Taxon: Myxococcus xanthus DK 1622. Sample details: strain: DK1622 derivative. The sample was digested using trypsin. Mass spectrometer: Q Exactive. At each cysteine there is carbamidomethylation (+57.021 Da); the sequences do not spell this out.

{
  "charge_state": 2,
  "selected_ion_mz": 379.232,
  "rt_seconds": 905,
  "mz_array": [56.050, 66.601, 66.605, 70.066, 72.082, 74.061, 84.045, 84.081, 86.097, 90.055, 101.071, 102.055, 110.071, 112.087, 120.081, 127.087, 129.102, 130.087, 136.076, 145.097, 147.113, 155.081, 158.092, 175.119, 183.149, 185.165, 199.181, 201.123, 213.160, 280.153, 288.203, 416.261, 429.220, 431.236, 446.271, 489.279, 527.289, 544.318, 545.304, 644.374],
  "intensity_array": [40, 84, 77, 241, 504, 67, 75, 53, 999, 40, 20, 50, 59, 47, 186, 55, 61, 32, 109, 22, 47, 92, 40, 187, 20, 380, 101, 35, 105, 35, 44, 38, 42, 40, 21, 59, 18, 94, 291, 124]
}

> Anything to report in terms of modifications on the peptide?
No modifications to list.

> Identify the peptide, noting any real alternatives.
1. LVEAVAR, probability 0.90

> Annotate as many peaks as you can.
{"L/I immonium": 86.097, "V immonium": 72.082, "a2": 185.165, "y5": 545.304, "y1": 175.119, "y6": 644.374, "b2": 213.160, "E-H2O immonium": 84.045, "E immonium": 102.055, "R-NH3 immonium": 112.087, "y1-NH3": 158.092, "y4": 416.261, "y5-H2O": 527.289}

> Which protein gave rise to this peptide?
3-deoxy-8-phosphooctulonate synthase (kdsA, Q1DDB8), residues 125 to 131; the same sequence is also encoded elsewhere (other genes: 1).